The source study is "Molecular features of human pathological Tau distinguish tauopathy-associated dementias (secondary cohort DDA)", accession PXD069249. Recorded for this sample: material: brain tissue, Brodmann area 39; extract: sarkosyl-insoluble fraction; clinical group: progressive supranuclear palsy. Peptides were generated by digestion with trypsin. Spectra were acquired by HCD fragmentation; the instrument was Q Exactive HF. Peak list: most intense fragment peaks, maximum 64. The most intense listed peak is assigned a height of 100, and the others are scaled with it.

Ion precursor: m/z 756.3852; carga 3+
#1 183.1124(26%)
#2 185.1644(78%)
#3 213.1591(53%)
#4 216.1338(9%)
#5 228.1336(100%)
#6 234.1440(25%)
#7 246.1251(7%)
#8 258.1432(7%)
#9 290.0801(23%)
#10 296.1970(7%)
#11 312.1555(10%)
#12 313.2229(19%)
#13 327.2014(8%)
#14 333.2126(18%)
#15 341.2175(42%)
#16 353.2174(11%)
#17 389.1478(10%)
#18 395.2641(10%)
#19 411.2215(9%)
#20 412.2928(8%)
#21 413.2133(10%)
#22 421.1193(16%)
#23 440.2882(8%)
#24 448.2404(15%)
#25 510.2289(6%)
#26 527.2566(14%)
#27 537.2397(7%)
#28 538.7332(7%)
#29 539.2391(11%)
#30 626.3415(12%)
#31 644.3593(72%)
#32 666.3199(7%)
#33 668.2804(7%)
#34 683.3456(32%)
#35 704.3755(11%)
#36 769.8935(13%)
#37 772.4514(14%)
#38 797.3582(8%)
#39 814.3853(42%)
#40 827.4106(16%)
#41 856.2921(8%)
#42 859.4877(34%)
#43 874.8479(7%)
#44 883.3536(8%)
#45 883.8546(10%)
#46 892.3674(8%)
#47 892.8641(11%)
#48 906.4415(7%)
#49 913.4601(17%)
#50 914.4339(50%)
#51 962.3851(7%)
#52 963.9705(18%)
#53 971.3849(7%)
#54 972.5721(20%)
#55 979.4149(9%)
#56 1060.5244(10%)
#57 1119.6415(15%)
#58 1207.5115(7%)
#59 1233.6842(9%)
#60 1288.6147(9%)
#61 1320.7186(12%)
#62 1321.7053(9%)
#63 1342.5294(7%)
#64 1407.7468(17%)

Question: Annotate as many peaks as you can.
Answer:
int VL-CO	185.16
int VL	213.16
y2-H2O+	216.13
b3+	228.13
y2+	234.14
int C[Propionamide]D	290.08
int PVD	312.16
a4+	313.22
y3+	333.21
b4+	341.22
int VC[Propionamide]D	389.15
int PVDV	411.22
a5+	412.29
int C[Propionamide]DM	421.12
b5+	440.29
y4+	448.24
y6+	644.36
y13++	704.38
y14++	769.89
y7+	772.45
y15++	827.41
y8+	859.49
y16++	914.43
y17++	963.97
y9+	972.57
y10+	1119.64
y11+	1233.68
y12+	1320.72
y13+	1407.75

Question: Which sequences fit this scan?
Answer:
1) GAVLVC[Propionamide]DMSSNFLSKPVDVSK	99%

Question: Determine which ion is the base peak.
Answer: m/z 228.1336 is b3+: the first 3 residues (GAV), charge 1+.

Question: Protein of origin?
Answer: Phosphoserine aminotransferase (PSAT1, Q9Y617), residues 170 to 190.

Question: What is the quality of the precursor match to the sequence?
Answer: m/z calculated: 756.3852. Resulting error: 0.0 ppm.

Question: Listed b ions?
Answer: b3, b4 and b5.